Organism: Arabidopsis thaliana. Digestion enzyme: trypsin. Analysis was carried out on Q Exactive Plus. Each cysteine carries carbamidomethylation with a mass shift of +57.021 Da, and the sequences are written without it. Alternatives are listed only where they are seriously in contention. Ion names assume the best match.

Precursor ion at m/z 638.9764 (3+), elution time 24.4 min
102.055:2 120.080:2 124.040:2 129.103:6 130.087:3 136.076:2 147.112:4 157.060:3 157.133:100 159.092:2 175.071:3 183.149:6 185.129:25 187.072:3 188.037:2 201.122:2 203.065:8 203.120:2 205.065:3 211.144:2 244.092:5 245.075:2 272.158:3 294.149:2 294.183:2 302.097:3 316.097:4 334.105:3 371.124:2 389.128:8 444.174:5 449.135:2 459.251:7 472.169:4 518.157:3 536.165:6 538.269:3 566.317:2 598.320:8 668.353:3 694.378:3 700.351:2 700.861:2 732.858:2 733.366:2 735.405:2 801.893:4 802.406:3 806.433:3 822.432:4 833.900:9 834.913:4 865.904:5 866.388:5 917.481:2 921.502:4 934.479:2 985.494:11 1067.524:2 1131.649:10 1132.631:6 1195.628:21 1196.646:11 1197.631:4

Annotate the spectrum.
mz,ion
147.112,y1
294.149,y2
538.269,y4
694.378,y5
822.432,y6
985.494,y7
1195.628,y9
598.320,y9^2+
700.351,y11^2+
865.904,y14^2+
185.129,b2
272.158,b3
129.103,y1-H2O
130.087,y1-NH3
921.502,y7-CH4SO
566.317,y9-CH4SO^2+
668.353,y11-CH4SO^2+
833.900,y14-CH4SO^2+
157.133,a2
175.071,internal-SD-CO
183.149,internal-PI-CO
187.072,internal-EG
201.122,internal-IS
203.065,internal-SD
205.065,internal-GM(ox)
211.144,internal-PI
245.075,internal-DE
302.097,internal-DEG
316.097,internal-EGM(ox)-H2O
334.105,internal-EGM(ox)
389.128,internal-SDEG
449.135,internal-DEGM(ox)
102.055,immonium E
120.080,immonium F
136.076,immonium Y

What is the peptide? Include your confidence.
AISDEGM(ox)PIYQRPFM(ox)K
Confidence: 99%

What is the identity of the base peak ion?
m/z 157.133 corresponds to a2, i.e. the first 2 residues (AI), charge 1+, minus CO.

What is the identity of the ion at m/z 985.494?
At m/z 985.494: y7, corresponding to the last 7 residues (YQRPFMK), charge 1+.

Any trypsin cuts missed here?
No, none.